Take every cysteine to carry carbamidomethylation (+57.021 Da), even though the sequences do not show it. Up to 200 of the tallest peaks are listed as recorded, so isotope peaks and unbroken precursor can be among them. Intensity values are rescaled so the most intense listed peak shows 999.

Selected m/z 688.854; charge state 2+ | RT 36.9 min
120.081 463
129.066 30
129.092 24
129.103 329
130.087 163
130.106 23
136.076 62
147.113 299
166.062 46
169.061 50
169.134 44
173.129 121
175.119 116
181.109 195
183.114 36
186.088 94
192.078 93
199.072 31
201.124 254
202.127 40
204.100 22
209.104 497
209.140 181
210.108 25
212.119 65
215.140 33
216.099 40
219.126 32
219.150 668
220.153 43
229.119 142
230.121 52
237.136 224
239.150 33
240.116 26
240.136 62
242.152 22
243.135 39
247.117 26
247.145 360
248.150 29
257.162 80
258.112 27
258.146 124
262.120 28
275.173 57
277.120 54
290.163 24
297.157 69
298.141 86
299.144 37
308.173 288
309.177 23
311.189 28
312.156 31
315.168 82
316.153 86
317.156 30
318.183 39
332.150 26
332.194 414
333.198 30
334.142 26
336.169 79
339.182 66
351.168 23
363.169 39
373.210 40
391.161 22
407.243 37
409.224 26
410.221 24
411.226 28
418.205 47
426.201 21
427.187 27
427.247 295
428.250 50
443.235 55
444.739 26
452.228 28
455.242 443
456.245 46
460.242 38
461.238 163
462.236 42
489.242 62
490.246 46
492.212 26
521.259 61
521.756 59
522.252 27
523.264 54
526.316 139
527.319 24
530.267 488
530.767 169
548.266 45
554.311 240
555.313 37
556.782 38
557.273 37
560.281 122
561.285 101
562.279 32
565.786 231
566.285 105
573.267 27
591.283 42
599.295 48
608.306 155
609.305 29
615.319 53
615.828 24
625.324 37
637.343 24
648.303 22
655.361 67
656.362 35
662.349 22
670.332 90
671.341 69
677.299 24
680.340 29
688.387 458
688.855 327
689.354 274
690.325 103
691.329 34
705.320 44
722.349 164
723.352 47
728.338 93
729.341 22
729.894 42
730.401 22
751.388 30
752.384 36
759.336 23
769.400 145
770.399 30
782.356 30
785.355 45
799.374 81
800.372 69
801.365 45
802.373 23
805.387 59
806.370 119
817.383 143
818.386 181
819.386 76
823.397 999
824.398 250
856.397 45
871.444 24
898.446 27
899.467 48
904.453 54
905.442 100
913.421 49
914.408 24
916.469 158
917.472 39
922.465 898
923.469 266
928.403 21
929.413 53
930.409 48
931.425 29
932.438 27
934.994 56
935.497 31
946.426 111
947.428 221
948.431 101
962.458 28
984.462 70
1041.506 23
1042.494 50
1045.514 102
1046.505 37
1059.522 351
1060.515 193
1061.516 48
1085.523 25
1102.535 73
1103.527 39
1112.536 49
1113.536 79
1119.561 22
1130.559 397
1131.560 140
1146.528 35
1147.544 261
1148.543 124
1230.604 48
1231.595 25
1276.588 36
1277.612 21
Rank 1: FVAHVTNFEGQK
Confidence in the match: almost certain, 99%
Modified residues: none; Explained intensity: 69%; Bonds covered: 11 of 11
Labelled peaks: F immonium = 120.081, y1-H2O = 129.103, y1-NH3 = 130.087, y1-H2O 13C = 130.106, y1 = 147.113, int(VT-CO) = 173.129, int(AH-CO) = 181.109, int(VT-H2O) = 183.114, int(GQ) = 186.088, int(VT) = 201.124, int(VT) 13C = 202.127, int(AH) = 209.104, int(HV-CO) = 209.140, int(AH) 13C = 210.108, int(TN) = 216.099, a2 = 219.150, a2 13C = 220.153, int(HV) = 237.136, b2 = 247.145, b2 13C = 248.150, y2-H2O = 257.162, y2-NH3 = 258.146, int(NF) = 262.120, y2 = 275.173, int(FE) = 277.120, int(VAH) = 308.173, int(VAH) 13C = 309.177, y3-NH3 = 315.168, b3 = 318.183, y3 = 332.194, y3 13C = 333.198, int(FEG) = 334.142, int(TNF) = 363.169, int(NFE) = 391.161, int(VAHV) = 407.243, int(AHVT) = 409.224, a4 = 427.247, a4 13C = 428.250, int(HVTN) = 452.228, b4 = 455.242, b4 13C = 456.245, y4 = 461.238, int(VTNF) = 462.236, int(TNFE) = 492.212, y9-H2O++ = 521.259, y9-H2O++ 13C = 521.756, b9++ = 523.264, a5 = 526.316, a5 13C = 527.319, y9++ = 530.267, y9++ 13C = 530.767, b5 = 554.311, b5 13C = 555.313, y10-H2O++ = 556.782, y10-NH3++ = 557.273, y10++ = 565.786, y10++ 13C = 566.285, y5-NH3 = 591.283, y5 = 608.306, y5 13C = 609.305, y11++ = 615.319, b6-H2O = 637.343, b6 = 655.361, b6 13C = 656.362, prec-NH3++ = 680.340, prec++ = 688.855, prec++ 13C = 689.354, y6-NH3 = 705.320, y6 = 722.349, y6 13C = 723.352, b7-H2O = 751.388, b7 = 769.400, b7 13C = 770.399, y7-H2O = 805.387, y7-NH3 = 806.370, y7 = 823.397, y7 13C = 824.398, y8-H2O = 904.453, y8-NH3 = 905.442, b8 = 916.469, b8 13C = 917.472, y8 = 922.465, y8 13C = 923.469, y9-H2O = 1041.506, y9-NH3 = 1042.494, b9 = 1045.514, y9 = 1059.522, b10 = 1102.535, y10-NH3 = 1113.536, y10 = 1130.559, y10 13C = 1131.560, b11 = 1230.604
Probable second peptide in the scan: VESLEQEAANER/2 at m/z 687.83, with y1 = 175.119, b2 = 229.119, b3 = 316.153, y3 = 418.205, y4 = 489.242, y5 = 560.281, y7 = 817.383, y8 = 946.426

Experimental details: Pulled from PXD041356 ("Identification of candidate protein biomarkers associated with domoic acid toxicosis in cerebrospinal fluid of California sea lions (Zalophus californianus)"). The origin of the sample is Zalophus californianus. Conditions of this sample: material: cerebrospinal fluid; setting: stranded animals in rehabilitation, collected post-mortem. Digestion of the proteins employed trypsin. The instrument used was Orbitrap Fusion Lumos.